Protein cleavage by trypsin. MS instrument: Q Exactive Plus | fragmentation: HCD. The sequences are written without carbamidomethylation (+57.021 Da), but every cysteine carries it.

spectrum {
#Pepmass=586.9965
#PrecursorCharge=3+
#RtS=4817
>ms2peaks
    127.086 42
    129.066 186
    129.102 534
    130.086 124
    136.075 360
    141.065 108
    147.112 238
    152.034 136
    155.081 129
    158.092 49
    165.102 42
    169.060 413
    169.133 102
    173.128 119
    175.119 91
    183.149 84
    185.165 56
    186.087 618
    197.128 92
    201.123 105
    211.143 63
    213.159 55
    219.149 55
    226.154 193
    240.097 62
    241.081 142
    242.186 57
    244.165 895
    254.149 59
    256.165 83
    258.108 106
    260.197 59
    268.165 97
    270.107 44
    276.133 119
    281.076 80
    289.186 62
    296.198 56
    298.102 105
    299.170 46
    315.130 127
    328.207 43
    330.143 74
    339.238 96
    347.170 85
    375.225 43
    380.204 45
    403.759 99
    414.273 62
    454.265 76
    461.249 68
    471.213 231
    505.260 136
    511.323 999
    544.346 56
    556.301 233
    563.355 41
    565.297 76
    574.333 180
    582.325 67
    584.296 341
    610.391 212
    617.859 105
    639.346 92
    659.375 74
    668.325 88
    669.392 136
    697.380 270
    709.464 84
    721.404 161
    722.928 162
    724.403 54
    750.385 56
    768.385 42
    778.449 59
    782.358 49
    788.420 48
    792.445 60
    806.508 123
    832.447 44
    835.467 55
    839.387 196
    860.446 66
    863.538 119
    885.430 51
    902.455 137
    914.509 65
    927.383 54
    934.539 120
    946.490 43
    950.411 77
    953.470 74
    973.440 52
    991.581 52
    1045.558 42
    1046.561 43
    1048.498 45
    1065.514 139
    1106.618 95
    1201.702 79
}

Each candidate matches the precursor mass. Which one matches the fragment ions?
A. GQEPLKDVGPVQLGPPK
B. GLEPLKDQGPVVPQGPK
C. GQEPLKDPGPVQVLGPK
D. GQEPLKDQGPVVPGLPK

Select D (GQEPLKDQGPVVPGLPK). Matches among the b and y ions: 11 for A, 2 for B, 10 for C and 17 for D.

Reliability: confident, 99%
Assignments: 147.112 = y1, 244.165 = y2, 414.273 = y4, 511.323 = y5, 256.165 = y5^2, 610.391 = y6, 709.464 = y7, 806.508 = y8, 403.759 = y8^2, 863.538 = y9, 1106.618 = y11, 617.859 = y12^2, 722.928 = y14^2, 186.087 = b2, 315.130 = b3, 768.385 = b7, 953.470 = b9, 129.102 = y1-H2O, 130.086 = y1-NH3, 226.154 = y2-H2O, 339.238 = y3-H2O, 778.449 = y15-H2O^2, 169.060 = b2-NH3, 298.102 = b3-NH3, 158.092 = a2, 254.149 = GPV internal, 268.165 = PGL internal, 296.198 = PVV internal, 454.265 = PLKD internal, 563.355 = PVVPGL internal, 582.325 = PLKDQ internal, 639.346 = PLKDQG internal
Another precursor seems to contribute: KFNALFAQGNYSEAAK, 3+, precursor 586.97. Ions: 289.186 = y3, 461.249 = b4, 505.260 = y5, 574.333 = b5, 668.325 = y6, 721.404 = b6, 839.387 = y8